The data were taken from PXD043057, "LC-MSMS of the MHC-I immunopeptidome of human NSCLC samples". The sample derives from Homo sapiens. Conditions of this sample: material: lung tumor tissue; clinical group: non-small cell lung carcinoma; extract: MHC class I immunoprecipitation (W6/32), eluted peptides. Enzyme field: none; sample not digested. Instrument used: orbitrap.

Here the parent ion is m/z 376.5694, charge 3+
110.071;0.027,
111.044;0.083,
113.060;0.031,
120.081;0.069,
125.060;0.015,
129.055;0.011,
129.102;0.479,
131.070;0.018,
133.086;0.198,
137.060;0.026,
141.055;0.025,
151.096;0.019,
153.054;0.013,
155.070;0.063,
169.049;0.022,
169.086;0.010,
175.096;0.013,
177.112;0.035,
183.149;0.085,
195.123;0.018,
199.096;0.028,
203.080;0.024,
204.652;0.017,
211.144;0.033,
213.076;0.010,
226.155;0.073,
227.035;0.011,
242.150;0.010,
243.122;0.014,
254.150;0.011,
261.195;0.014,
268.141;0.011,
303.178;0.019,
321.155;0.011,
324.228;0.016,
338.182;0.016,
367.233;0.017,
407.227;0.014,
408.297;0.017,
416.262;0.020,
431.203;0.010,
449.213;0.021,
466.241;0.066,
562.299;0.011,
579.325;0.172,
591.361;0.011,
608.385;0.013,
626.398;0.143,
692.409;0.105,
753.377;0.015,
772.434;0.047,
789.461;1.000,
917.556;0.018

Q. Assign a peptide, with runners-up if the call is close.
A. IPKPILQRY
Reliability: very strong

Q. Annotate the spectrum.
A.
183.15 a2
211.14 b2
226.16 internal PK
242.15 internal LQ
321.16 y2-17
324.23 internal PIL
338.18 y2
449.21 y3-17
466.24 y3
562.30 y4-17
579.33 y4
608.39 internal PILQR
692.41 y5
772.43 y6-17
789.46 y6
917.56 y7

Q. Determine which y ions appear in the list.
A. y2, y3, y4, y5, y6 and y7.